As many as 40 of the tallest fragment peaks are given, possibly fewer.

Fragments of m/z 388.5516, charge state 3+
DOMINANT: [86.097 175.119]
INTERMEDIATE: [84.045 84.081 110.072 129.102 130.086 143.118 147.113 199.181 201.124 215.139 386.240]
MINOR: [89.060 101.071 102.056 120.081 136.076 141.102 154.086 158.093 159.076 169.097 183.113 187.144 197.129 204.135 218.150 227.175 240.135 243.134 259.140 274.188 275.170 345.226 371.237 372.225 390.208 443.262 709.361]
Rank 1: LLEVEH[Carbamidomethyl]PAAK
Match confidence: 0.50
Competing matches: LLEVE[Carbamidomethyl]HPAAK (0.20); something else (0.30)
Precursor neutral mass: 1162.633 Da
Peak annotations for the first candidate: [(147.113, "y(1)"), (218.150, "y(2)"), (386.240, "y(4)"), (709.361, "y(6)"), (227.175, "b(2)"), (129.102, "y(1)-H2O"), (130.086, "y(1)-NH3"), (201.124, "y(2)-NH3"), (199.181, "a(2)"), (141.102, "internal-PA-CO"), (169.097, "internal-PA"), (215.139, "internal-LE-CO"), (240.135, "internal-PAA"), (243.134, "internal-LE"), (84.045, "imm. E-H2O"), (84.081, "imm. K-NH3"), (86.097, "imm. L/I"), (102.056, "imm. E"), (110.072, "imm. H")]

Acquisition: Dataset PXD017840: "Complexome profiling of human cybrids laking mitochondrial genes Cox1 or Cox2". The specimen is from Homo sapiens. Enzymatic digestion was performed using trypsin. Instrument used: Q Exactive. Fragmentation used: HCD.